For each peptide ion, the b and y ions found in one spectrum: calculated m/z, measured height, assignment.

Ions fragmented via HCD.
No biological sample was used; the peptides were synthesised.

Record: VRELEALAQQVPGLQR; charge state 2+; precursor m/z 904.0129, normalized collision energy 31
{175.119, 775} [y1]
{256.177, 137} [b2]
{303.178, 88} [y2]
{385.219, 125} [b3]
{570.336, 1000} [y5]
{627.346, 600} [b5]
{669.404, 225} [y6]
{797.463, 125} [y7]
{811.467, 112} [b7]
{882.504, 325} [b8]
{925.521, 275} [y8]
{996.559, 400} [y9]
{1010.563, 112} [b9]
{1109.643, 250} [y10]
{1138.621, 100} [b10]
{1180.680, 575} [y11]
{1237.690, 913} [b11]
{1309.722, 112} [y12]
{1422.806, 213} [y13]
{1551.849, 100} [y14]
{1632.907, 88} [b15]

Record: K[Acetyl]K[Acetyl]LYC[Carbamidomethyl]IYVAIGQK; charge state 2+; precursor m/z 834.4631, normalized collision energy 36
{147.113, 170} [y1]
{275.171, 70} [y2]
{332.193, 600} [y3]
{341.218, 1000} [b2]
{445.277, 410} [y4]
{454.302, 560} [b3]
{516.314, 580} [y5]
{527.276, 10} [b7++]
{615.382, 240} [y6]
{617.366, 90} [b4]
{777.396, 90} [b5]
{778.446, 260} [y7]
{890.480, 100} [b6]
{891.530, 100} [y8]
{1051.560, 160} [y9]
{1053.544, 40} [b7]
{1214.624, 150} [y10]
{1327.708, 110} [y11]

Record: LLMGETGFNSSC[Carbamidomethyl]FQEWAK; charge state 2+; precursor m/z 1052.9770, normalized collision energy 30
{147.113, 240} [y1]
{218.150, 350} [y2]
{227.175, 1000} [b2]
{358.216, 50} [b3]
{404.229, 490} [y3]
{533.272, 380} [y4]
{544.280, 50} [b5]
{645.328, 60} [b6]
{661.330, 270} [y5]
{808.399, 290} [y6]
{968.429, 300} [y7]
{1055.462, 340} [y8]
{1142.494, 580} [y9]
{1256.536, 550} [y10]
{1403.605, 220} [y11]
{1460.626, 460} [y12]
{1561.674, 250} [y13]
{1747.738, 70} [y15]

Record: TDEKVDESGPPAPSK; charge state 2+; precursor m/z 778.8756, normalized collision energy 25
{147.113, 40} [y1]
{217.082, 50} [b2]
{331.198, 510} [y3]
{346.124, 110} [b3]
{402.235, 30} [y4]
{474.219, 110} [b4]
{499.287, 30} [y5]
{573.288, 260} [b5]
{596.340, 160} [y6]
{606.317, 190} [y12++]
{653.362, 140} [y7]
{670.838, 1000} [y13++]
{688.315, 140} [b6]
{728.352, 50} [y14++]
{740.394, 200} [y8]
{817.357, 130} [b7]
{869.436, 150} [y9]
{904.389, 80} [b8]
{961.411, 100} [b9]
{984.463, 370} [y10]
{1058.464, 10} [b10]
{1083.532, 310} [y11]
{1211.627, 40} [y12]
{1226.554, 260} [b12]
{1410.638, 10} [b14]

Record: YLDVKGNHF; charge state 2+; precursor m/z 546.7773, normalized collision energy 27
{166.086, 170} [y1]
{277.155, 350} [b2]
{301.656, 20} [y5++]
{303.145, 100} [y2]
{351.190, 100} [y6++]
{392.182, 450} [b3]
{408.704, 340} [y7++]
{417.188, 20} [y3]
{464.238, 300} [b8++]
{465.246, 380} [y8++]
{474.210, 240} [y4]
{491.250, 70} [b4]
{602.305, 360} [y5]
{619.345, 10} [b5]
{701.373, 270} [y6]
{790.409, 60} [b7]
{816.400, 1000} [y7]
{927.468, 90} [b8]
{929.484, 130} [y8]

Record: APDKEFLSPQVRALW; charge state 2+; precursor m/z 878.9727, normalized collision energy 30
{169.097, 224} [b2]
{205.097, 122} [y1]
{284.124, 326} [b3]
{318.181, 41} [y2]
{412.219, 551} [b4]
{541.262, 592} [b5]
{545.319, 204} [y4]
{644.388, 82} [y5]
{684.867, 82} [b12++]
{688.330, 347} [b6]
{720.386, 122} [b13++]
{737.414, 204} [y12++]
{772.446, 41} [y6]
{776.928, 286} [b14++]
{794.928, 41} [y13++]
{801.414, 408} [b7]
{843.454, 184} [y14++]
{869.499, 1000} [y7]
{888.446, 286} [b8]
{956.531, 959} [y8]
{1069.615, 469} [y9]
{1212.626, 20} [b11]
{1216.684, 592} [y10]
{1345.726, 388} [y11]
{1473.821, 41} [y12]
{1588.848, 61} [y13]

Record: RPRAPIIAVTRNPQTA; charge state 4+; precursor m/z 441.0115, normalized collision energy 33
{191.103, 330} [y2]
{205.635, 60} [b3++]
{241.153, 40} [b4++]
{289.680, 20} [b5++]
{346.222, 280} [b6++]
{402.764, 400} [b7++]
{411.263, 240} [b11+++]
{438.282, 710} [b8++]
{449.277, 800} [b12+++]
{481.299, 50} [b4]
{481.628, 230} [b13+++]
{487.817, 150} [b9++]
{524.314, 1000} [b14+++]
{538.340, 80} [b10++]
{557.997, 120} [b15+++]
{616.391, 20} [b11++]
{785.968, 20} [b14++]

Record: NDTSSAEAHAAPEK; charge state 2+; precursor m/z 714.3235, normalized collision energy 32
{147.113, 290} [y1]
{230.077, 820} [b2]
{331.125, 290} [b3]
{373.208, 1000} [y3]
{444.245, 300} [y4]
{599.789, 420} [y12++]
{652.341, 190} [y6]
{723.378, 220} [y7]
{852.421, 300} [y8]
{923.458, 260} [y9]
{984.402, 230} [b10]
{1010.490, 420} [y10]
{1055.439, 400} [b11]
{1097.522, 920} [y11]
{1198.570, 380} [y12]

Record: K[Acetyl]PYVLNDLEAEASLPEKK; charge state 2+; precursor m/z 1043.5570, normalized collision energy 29
{147.113, 20} [y1]
{268.166, 220} [b2]
{275.208, 190} [y2]
{431.229, 660} [b3]
{501.303, 1000} [y4]
{530.297, 460} [b4]
{614.387, 100} [y5]
{643.381, 220} [b5]
{657.832, 20} [b11++]
{701.419, 120} [y6]
{757.424, 120} [b6]
{772.456, 160} [y7]
{828.446, 70} [y15++]
{872.451, 140} [b7]
{901.499, 90} [y8]
{909.978, 120} [y16++]
{958.504, 480} [y17++]
{972.536, 210} [y9]
{985.535, 30} [b8]
{1101.579, 170} [y10]
{1114.578, 100} [b9]
{1185.615, 30} [b10]
{1214.663, 220} [y11]
{1314.658, 90} [b11]
{1329.690, 150} [y12]
{1385.695, 40} [b12]
{1443.733, 360} [y13]
{1556.817, 500} [y14]
{1585.811, 40} [b14]
{1655.885, 150} [y15]
{1818.948, 70} [y16]
{1916.001, 20} [y17]

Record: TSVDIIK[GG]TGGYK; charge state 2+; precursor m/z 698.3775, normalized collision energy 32
{147.113, 90} [y1]
{189.087, 430} [b2]
{288.155, 40} [b3]
{310.176, 50} [y2]
{367.198, 50} [y3]
{403.182, 540} [b4]
{424.219, 230} [y4]
{440.748, 40} [y7++]
{497.290, 30} [y8++]
{516.266, 120} [b5]
{525.267, 560} [y5]
{554.803, 40} [y9++]
{604.338, 80} [y10++]
{629.350, 20} [b6]
{767.405, 850} [y6]
{871.488, 20} [b7]
{880.489, 1000} [y7]
{993.573, 410} [y8]
{1108.600, 910} [y9]
{1207.668, 210} [y10]
{1294.700, 40} [y11]

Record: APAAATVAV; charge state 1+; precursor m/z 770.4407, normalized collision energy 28
{169.097, 132} [b2]
{189.123, 44} [y2]
{240.134, 456} [b3]
{288.192, 29} [y3]
{311.171, 1000} [b4]
{382.208, 662} [b5]
{389.239, 29} [y4]
{460.277, 29} [y5]
{483.256, 662} [b6]
{531.314, 29} [y6]
{582.325, 897} [b7]
{653.362, 338} [b8]
{699.404, 44} [y8]

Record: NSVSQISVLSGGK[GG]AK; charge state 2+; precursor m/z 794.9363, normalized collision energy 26
{147.113, 50} [y1]
{202.082, 120} [b2]
{218.150, 50} [y2]
{301.151, 280} [b3]
{388.183, 70} [b4]
{516.241, 100} [b5]
{574.331, 220} [y5]
{629.325, 200} [b6]
{644.865, 130} [y12++]
{661.363, 400} [y6]
{694.399, 40} [y13++]
{716.357, 50} [b7]
{737.915, 80} [y14++]
{774.447, 490} [y7]
{873.515, 210} [y8]
{928.510, 40} [b9]
{960.547, 1000} [y9]
{1073.631, 410} [y10]
{1201.690, 140} [y11]
{1288.722, 490} [y12]